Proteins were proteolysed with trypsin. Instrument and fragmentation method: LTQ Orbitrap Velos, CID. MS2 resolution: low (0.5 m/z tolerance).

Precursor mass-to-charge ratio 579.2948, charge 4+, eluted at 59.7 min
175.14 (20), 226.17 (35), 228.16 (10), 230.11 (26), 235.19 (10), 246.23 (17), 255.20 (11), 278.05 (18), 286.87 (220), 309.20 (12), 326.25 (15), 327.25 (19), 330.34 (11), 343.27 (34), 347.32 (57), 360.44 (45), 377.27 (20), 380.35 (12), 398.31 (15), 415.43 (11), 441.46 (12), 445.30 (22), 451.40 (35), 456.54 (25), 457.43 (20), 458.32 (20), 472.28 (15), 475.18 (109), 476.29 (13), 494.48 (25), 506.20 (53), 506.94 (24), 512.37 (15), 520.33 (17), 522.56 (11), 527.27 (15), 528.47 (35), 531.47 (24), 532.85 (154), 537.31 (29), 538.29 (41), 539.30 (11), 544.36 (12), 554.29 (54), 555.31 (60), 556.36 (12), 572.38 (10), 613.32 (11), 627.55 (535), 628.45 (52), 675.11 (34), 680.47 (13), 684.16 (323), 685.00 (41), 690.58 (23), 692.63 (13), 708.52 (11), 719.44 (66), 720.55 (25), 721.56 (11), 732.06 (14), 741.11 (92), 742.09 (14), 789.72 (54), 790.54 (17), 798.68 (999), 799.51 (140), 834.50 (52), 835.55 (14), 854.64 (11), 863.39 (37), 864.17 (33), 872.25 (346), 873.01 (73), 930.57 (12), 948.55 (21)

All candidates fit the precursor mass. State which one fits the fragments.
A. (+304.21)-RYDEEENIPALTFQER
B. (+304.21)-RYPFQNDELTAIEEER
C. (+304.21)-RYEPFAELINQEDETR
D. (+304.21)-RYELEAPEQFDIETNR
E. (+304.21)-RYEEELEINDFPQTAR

Answer: E
b and y ions matched in the spectrum: 4 for A, 5 for B, 3 for C, 2 for D and 19 for E.

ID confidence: almost certain
Ions assigned:
  175.14 y1
  286.87 y5^2+
  347.32 y3
  360.44 y6^2+
  377.27 b3^2+
  475.18 y4 or y8^2+
  531.47 y9^2+
  555.31 y5-NH3
  556.36 y5-NH3 M+1
  627.55 b7^2+
  684.16 b8^2+
  719.44 y6
  720.55 y6 M+1
  741.11 b9^2+
  798.68 b10^2+
  834.50 y7
  835.55 y7 M+1
  872.25 b11^2+
  948.55 y8